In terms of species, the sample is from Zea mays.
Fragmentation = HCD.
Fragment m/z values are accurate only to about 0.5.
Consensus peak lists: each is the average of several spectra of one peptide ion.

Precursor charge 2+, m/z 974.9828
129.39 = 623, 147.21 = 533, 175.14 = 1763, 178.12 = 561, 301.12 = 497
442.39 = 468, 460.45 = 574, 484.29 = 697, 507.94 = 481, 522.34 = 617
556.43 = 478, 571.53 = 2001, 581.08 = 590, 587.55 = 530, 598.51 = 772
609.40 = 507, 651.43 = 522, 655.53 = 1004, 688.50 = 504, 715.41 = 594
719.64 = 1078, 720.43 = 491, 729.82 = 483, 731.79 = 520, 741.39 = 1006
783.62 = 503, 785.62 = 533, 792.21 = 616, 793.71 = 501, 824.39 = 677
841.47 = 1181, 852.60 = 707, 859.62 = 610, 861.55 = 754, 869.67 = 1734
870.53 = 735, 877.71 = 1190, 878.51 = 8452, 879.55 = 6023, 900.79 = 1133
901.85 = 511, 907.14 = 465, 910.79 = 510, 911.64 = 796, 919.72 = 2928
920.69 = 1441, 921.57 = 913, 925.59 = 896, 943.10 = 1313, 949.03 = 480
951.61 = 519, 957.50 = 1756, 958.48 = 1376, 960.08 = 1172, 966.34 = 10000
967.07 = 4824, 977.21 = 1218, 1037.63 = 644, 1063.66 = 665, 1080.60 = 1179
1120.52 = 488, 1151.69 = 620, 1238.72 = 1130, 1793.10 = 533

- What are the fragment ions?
  966.34 prec-H2O^2 | 175.14 y1 | 869.67 b8 | 841.47 y8 | 1080.60 y11 | 1238.72 y13 | 598.51 b5 | 861.55 y17^2 | 870.53 b8 iso1 | 852.60 b8-NH3 | 824.39 y8-NH3 | 1063.66 y11-NH3 | 1037.63 b10 | 129.39 a1 | 1151.69 y12 | 522.34 y4-NH3 | 1793.10 y18 | 609.40 y5-NH3 | 442.39 a4

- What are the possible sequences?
  #1 RANQQISAPAASGASNYSR, probability 0.99

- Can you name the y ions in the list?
  y1, y8, y11, y12, y13, y17 and y18.

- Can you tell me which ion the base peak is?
  m/z 966.34 = prec-H2O^2; the whole peptide after loss of water.